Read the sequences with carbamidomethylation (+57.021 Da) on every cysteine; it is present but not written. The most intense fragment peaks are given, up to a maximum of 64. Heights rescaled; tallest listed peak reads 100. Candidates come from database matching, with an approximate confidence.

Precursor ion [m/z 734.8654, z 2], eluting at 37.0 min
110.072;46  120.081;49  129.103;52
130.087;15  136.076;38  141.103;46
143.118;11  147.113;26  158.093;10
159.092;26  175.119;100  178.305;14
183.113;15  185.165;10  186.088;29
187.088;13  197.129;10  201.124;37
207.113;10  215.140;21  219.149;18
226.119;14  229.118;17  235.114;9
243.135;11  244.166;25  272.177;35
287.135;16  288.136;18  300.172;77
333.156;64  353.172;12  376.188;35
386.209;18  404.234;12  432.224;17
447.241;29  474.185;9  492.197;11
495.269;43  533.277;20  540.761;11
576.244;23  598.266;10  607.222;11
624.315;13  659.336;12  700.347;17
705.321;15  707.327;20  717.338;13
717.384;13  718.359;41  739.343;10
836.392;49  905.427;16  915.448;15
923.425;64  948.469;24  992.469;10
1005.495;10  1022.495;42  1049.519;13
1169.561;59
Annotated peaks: y1 +K = 147.113, y4 +PHN = 495.269, y5 +E = 624.315, y6 +N(deam) = 739.343, y7 +P = 836.392, y8 +S = 923.425, y9 +V = 1022.495, y10 +F = 1169.561, b2 +IW = 300.172, b3 +F = 447.241, y1-H2O = 129.103, y1-NH3 = 130.087, a2 = 272.177, internal PN(deam)EPH = 576.244, imm. H = 110.072, imm. F = 120.081, imm. W = 159.092
Match: IWFVSPN(deam)EPHNK (98%)
PTMs: deamidation on N7 | Monoisotopic mass: 1467.7147 Da | Error: +1.1 ppm | Explained intensity: 41% | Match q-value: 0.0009 | Measured neutral mass: 1467.716 Da | Residues the ladder does not order: I1-W2, P9-N11

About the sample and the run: Digestion was done with trypsin. MS2 spectra: HCD, acquired on Orbitrap Fusion Lumos.